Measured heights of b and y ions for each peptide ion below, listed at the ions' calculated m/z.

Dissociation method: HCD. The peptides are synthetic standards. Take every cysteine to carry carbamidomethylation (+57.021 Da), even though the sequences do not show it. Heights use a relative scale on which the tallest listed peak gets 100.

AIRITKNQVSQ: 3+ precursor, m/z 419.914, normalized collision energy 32
-----
147.076 : 100 y1
234.108 : 39 y2
278.184 : 2 b5(2+)
341.230 : 54 b3
342.232 : 11 b6(2+)
399.253 : 15 b7(2+)
454.314 : 52 b4
463.283 : 19 b8(2+)
555.361 : 44 b5
683.456 : 20 b6
797.499 : 8 b7
925.558 : 4 b8
-----

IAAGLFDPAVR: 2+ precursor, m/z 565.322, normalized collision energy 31
-----
175.119 : 8 y1
185.128 : 54 b2
256.166 : 12 b3
313.187 : 26 b4
352.690 : 1 y6(2+)
409.232 : 3 y7(2+)
426.271 : 5 b5
442.277 : 100 y4
473.261 : 3 y9(2+)
508.780 : 1 y10(2+)
557.304 : 26 y5
704.373 : 62 y6
817.457 : 12 y7
874.478 : 37 y8
945.515 : 54 y9
1016.552 : 19 y10
-----

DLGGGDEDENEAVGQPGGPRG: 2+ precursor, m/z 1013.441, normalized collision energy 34
-----
229.118 : 4 b2
286.140 : 2 b3
329.193 : 5 y3
343.161 : 2 b4
386.215 : 5 y4
400.183 : 3 b5
443.236 : 5 y5
515.210 : 2 b6
540.289 : 100 y6
644.252 : 3 b7
668.347 : 8 y7
725.369 : 65 y8
759.279 : 2 b8
824.437 : 21 y9
888.322 : 2 b9
895.474 : 21 y10
1024.517 : 8 y11
1131.407 : 2 b11
1138.560 : 9 y12
1202.444 : 1 b12
1267.603 : 4 y13
1382.630 : 4 y14
-----